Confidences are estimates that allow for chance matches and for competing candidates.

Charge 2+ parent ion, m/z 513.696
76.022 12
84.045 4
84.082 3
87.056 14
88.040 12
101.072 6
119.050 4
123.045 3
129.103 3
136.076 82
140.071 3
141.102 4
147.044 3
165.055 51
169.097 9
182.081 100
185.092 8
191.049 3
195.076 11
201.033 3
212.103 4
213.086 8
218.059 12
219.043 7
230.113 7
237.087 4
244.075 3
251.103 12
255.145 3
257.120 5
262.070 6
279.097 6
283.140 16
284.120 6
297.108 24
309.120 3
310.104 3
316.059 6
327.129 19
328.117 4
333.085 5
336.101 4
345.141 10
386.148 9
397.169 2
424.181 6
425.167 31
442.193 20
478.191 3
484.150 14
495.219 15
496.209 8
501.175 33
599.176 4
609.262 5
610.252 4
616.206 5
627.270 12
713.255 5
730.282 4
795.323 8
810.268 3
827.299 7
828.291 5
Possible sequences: {"QTDPANCDY": 0.99}
Mods: none; Theoretical neutral mass: 1025.3760 Da; Share of listed intensity explained: 71%; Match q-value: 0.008; Source protein: Probable splicing factor YJU2B (YJU2B, P13994); Residues: 101-109; Neutral mass: 1025.377 Da; Order not shown by the fragments: Q1-T2, A5-N6
Assignments: 84.045 (imm(Q-NH3)), 87.056 (imm(N)), 88.040 (imm(D)), 101.072 (a1), 136.076 (imm(Y)), 141.102 (int(PA-CO)), 169.097 (int(PA)), 182.081 (y1), 191.049 (int(CD-CO)), 212.103 (b2-H2O), 213.086 (b2-NH3), 218.059 (int(NC)), 219.043 (int(CD)), 230.113 (b2), 279.097 (y2-H2O), 283.140 (int(PAN)), 297.108 (y2), 327.129 (b3-H2O), 328.117 (b3-NH3), 333.085 (int(NCD)), 345.141 (b3), 386.148 (int(PANC)), 424.181 (b4-H2O), 425.167 (b4-NH3), 442.193 (b4), 495.219 (b5-H2O), 501.175 (int(PANCD)), 609.262 (b6-H2O), 610.252 (b6-NH3), 627.270 (b6), 713.255 (b7-NH3), 730.282 (b7), 827.299 (b8-H2O)

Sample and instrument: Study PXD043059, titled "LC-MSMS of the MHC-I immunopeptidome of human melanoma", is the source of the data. Taxonomy: Homo sapiens. Sample conditions: extract: MHC class I immunoprecipitated peptides. No enzymatic digestion preceded the measurement of these peptides. The mass spectrometer used for acquisition was orbitrap.